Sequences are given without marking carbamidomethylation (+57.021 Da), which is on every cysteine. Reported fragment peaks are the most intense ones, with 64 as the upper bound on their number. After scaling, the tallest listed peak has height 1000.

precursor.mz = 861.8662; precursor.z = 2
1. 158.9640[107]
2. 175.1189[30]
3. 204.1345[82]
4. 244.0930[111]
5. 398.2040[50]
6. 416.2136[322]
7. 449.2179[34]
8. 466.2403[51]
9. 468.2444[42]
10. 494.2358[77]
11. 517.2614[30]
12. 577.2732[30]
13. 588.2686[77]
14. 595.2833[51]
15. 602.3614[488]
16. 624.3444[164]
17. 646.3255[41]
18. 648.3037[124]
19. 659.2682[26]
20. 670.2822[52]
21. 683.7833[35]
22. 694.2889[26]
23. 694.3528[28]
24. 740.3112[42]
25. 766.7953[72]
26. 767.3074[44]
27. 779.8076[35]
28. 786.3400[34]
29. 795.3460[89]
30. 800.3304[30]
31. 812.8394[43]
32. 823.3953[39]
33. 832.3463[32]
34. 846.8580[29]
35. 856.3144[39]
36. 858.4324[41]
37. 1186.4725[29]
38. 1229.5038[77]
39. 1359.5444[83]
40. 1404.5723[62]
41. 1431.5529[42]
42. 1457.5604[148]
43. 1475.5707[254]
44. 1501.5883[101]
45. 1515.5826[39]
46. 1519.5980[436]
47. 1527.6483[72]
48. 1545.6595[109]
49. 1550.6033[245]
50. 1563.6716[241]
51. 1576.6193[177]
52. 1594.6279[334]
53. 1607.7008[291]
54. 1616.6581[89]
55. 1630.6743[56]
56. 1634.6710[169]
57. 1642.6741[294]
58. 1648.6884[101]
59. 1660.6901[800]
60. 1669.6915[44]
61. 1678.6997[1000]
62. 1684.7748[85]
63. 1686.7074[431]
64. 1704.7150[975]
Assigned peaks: y2 (204.1345), b3 (244.0930), y4-18 (398.2040), y4 (416.2136), a5 (466.2403), b5 (494.2358), y5 (517.2614), b6-18 (577.2732), b6 (595.2833), y14^2+ (683.7833), b7 (694.3528), b17-18^2+ (779.8076), y17-18^2+ (795.3460), y13 (1229.5038), b15 (1404.5723), b16-18 (1501.5883), b16 (1519.5980), b17 (1576.6193), y17 (1607.7008)
Matches:
#1 DGALHTVESGSGGTPDGK and a calcium ion in place of two protons (+37.947 Da), position not fixed by the fragments, probability 90%
Species: Nitrososphaera viennensis

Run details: The sample derives from Nitrososphaera viennensis EN76. The sample: strain: EN76; material: membrane fraction; medium: freshwater medium with ammonium chloride and pyruvate; setting: continuous bioreactor culture; extract: n-dodecyl-beta-D-maltoside solubilised membrane proteins, gel bands. Proteins were cut into peptides with trypsin. Mass spectrometer used: Q Exactive HF. Fragment peaks have been charge-reduced to 1+ wherever their charge could be determined.